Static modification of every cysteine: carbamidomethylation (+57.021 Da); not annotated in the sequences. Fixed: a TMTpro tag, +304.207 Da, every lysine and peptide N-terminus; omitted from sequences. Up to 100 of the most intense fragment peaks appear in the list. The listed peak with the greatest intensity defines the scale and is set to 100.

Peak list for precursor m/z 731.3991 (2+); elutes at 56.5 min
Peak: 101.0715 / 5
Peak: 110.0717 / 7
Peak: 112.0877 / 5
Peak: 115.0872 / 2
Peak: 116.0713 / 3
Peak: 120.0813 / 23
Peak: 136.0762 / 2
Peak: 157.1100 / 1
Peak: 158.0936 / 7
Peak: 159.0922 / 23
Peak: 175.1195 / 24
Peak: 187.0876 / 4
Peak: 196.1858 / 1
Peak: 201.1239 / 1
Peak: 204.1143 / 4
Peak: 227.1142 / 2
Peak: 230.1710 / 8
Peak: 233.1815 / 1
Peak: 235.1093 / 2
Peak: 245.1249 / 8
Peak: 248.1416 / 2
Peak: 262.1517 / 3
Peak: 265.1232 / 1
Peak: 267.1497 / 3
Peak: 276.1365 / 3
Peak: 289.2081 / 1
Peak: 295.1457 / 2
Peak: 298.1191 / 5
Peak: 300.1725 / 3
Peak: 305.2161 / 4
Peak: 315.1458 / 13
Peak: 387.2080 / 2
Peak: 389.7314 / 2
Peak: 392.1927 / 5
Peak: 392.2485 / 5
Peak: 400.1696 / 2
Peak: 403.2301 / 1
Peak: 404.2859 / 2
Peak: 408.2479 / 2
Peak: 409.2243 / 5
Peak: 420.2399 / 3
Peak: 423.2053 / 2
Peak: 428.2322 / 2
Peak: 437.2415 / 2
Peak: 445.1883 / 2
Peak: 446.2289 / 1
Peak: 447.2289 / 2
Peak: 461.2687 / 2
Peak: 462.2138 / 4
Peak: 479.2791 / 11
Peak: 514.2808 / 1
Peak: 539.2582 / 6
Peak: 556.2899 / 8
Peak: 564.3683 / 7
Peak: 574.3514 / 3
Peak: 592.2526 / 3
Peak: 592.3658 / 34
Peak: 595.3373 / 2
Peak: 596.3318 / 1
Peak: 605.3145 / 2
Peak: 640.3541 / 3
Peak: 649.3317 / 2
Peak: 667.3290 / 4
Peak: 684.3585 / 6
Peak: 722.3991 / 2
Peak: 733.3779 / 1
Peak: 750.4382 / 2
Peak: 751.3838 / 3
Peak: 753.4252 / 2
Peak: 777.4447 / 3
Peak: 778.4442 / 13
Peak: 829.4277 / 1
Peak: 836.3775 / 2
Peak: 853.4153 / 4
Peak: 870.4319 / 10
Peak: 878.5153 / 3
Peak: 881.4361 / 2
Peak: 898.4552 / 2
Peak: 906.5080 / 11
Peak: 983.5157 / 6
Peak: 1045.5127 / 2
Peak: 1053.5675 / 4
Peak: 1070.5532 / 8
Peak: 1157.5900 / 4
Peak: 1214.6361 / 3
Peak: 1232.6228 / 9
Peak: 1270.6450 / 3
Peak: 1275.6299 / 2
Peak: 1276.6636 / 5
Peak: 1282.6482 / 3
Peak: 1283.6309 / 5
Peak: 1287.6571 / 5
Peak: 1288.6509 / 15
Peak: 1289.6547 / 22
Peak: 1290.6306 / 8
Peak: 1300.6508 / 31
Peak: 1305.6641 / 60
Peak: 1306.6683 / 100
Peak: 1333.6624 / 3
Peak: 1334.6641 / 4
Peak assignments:
m/z 101.07: immonium Q
m/z 112.09: immonium R-NH3
m/z 120.08: immonium F
m/z 157.11: y1-H2O+
m/z 158.09: y1-NH3+
m/z 159.09: immonium W
m/z 175.12: y1+
m/z 245.12: y2-NH3+
m/z 262.15: y2+
m/z 305.22: whole tag
m/z 387.21: internal SIW
m/z 392.19: y3-NH3+
m/z 392.25: b1+
m/z 409.22: y3+
m/z 423.21: internal QFF
m/z 428.23: internal IWQ
m/z 461.27: b2-H2O+
m/z 462.21: internal WQF
m/z 479.28: b2+
m/z 539.26: y4-NH3+
m/z 556.29: y4+
m/z 564.37: a3+
m/z 574.35: b3-H2O+
m/z 592.37: b3+
m/z 667.33: y5-NH3+
m/z 684.36: y5+
m/z 722.40: precursor-H2O++
m/z 778.44: b4+
m/z 853.42: y6-NH3+
m/z 870.43: y6+
m/z 878.52: a5+
m/z 906.51: b5+
m/z 983.52: y7+
m/z 1053.57: b6+
m/z 1070.55: y8+
m/z 1270.65: b8-NH3+
m/z 1287.66: b8+
Likeliest peptide: SSIWQFFSR (99%)
Modified residues: only the fixed ones; Theoretical neutral mass: 1460.7737 Da; Error: +6.8 ppm; Explained intensity: 41%; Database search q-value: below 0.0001; Protein: C-Jun-amino-terminal kinase-interacting protein 4 (Spag9, Q58A65); Protein positions: 550-558; Taxon: Mus musculus; Observed mass: 1460.784 Da; Order taken from the database: none

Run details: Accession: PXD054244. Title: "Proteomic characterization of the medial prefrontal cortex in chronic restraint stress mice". In terms of species, the sample is from Mus musculus. Recorded for this sample: material: medial prefrontal cortex. For digestion, trypsin was used. Tandem mass spectra were obtained on Orbitrap Fusion Lumos.